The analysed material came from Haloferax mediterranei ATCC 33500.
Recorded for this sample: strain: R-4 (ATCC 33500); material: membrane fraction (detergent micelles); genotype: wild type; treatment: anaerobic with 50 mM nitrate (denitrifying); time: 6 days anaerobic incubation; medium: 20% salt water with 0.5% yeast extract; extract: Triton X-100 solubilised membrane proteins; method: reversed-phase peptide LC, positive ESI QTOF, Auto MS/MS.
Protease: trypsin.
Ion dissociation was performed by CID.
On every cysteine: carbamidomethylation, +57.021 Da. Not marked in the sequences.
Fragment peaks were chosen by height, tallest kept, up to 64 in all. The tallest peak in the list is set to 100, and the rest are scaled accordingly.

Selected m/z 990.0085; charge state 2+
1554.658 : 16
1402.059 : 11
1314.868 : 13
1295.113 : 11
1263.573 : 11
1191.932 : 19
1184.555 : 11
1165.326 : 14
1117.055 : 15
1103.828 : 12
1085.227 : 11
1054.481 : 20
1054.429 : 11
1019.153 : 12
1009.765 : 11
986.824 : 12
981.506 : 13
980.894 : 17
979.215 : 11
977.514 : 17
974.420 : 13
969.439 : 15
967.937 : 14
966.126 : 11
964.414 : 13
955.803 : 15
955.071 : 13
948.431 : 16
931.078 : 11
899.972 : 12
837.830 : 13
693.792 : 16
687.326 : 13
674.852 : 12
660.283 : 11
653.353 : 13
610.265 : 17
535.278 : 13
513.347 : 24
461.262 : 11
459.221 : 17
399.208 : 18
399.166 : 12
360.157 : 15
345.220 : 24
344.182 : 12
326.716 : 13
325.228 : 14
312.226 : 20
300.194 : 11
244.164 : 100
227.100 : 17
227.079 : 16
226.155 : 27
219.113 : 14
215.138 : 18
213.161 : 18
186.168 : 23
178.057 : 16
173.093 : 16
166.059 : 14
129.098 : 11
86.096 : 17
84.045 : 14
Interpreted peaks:
| m/z | ion |
|---|---|
| 86.10 | Imm-L/I |
| 226.16 | y(2)-H2O |
| 244.16 | y(2) |
| 360.16 | b(3) |
| 459.22 | b(4) |
| 513.35 | y(5) |
| 687.33 | b(6) |
| 981.51 | p-NH3 2+ |
Shortlist:
- DMLVDLLAEHDVDVAVPK (confidence 90%)
Theoretical neutral mass: 1978.0081 Da
Precursor mass error: -2.9 ppm
Share of listed intensity explained: 22%
Cleavages seen: 5 of 17
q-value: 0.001
Taxon: Haloferax mediterranei